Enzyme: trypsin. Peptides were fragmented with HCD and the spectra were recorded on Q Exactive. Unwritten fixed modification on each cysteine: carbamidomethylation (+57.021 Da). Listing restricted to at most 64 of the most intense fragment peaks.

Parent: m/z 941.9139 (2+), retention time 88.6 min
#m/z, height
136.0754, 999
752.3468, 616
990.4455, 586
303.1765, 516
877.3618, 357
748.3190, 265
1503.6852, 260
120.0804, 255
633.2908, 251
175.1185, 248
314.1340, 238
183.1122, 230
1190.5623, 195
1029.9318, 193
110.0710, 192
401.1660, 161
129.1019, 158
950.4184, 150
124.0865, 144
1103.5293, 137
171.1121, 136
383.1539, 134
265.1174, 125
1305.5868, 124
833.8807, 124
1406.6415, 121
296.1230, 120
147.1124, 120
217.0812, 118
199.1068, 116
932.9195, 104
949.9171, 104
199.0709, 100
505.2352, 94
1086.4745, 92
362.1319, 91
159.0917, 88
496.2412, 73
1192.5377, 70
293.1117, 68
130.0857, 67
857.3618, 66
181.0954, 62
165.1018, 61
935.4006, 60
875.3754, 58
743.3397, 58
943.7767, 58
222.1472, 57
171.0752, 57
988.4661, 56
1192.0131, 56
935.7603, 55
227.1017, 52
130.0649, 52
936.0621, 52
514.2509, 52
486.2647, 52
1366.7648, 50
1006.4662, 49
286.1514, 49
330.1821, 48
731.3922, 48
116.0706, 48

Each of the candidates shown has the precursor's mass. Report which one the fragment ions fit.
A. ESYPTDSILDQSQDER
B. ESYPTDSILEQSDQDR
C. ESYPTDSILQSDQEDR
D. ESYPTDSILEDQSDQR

The answer is D, ESYPTDSILEDQSDQR.

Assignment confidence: 99%
Peak annotations: y1 175.1185; y2 303.1765; y4 505.2352; y5 633.2908; y6 748.3190; y7 877.3618; y8 990.4455; y9 1103.5293; y10 1190.5623; y11 1305.5868; y12 1406.6415; y13 1503.6852; y13 2+ 752.3468; y14 2+ 833.8807; b2 217.0812; b9 1006.4662; y2-NH3 286.1514; y13-H2O 2+ 743.3397; b2-H2O 199.0709; b3-H2O 362.1319; b8-H2O 875.3754; b9-H2O 988.4661; int. PT-CO 171.1121; int. PT-H2O 181.0954; int. PT 199.1068; int. PTD-H2O 296.1230; int. PTD 314.1340; int. PTDS 401.1660; int. PTDSI 514.2509; imm Y 136.0754